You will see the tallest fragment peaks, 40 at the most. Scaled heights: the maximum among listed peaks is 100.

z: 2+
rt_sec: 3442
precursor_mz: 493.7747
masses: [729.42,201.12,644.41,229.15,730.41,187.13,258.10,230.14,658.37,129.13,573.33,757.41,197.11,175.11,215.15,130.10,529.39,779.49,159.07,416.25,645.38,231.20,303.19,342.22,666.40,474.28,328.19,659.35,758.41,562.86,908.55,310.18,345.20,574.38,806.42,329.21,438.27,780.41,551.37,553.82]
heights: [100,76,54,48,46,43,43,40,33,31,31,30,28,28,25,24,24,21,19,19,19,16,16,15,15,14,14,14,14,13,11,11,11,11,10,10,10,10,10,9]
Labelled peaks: 175.11 y(1); 303.19 y(3); 416.25 y(4); 529.39 y(5); 658.37 y(6); 729.42 y(7); 258.10 b(2); 215.15 y(2)-NH3; 666.40 b(6)-H2O; 159.07 Imm-W; 659.35 y(6) iso1; 730.41 y(7) iso1
Peptide: AWAELLAGR 0.99
Formula: C45H71N13O12
Calculated monoisotopic mass: 985.5345 Da
Error: +0.3 ppm
Intensity explained: 38%
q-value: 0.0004
Neutral mass: 985.535 Da

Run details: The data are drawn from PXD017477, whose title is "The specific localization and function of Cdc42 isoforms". The sample was sourced from Homo sapiens. Experimental condition: strain: HEK; material: cell lysate; extract: GFP-Trap immunoprecipitation, on-bead trypsin/LysC digest; time: 2 days after transfection. Proteins were subjected to digestion with trypsin. Setup: Orbitrap Fusion, HCD. MS2 resolution: low (0.5 m/z tolerance).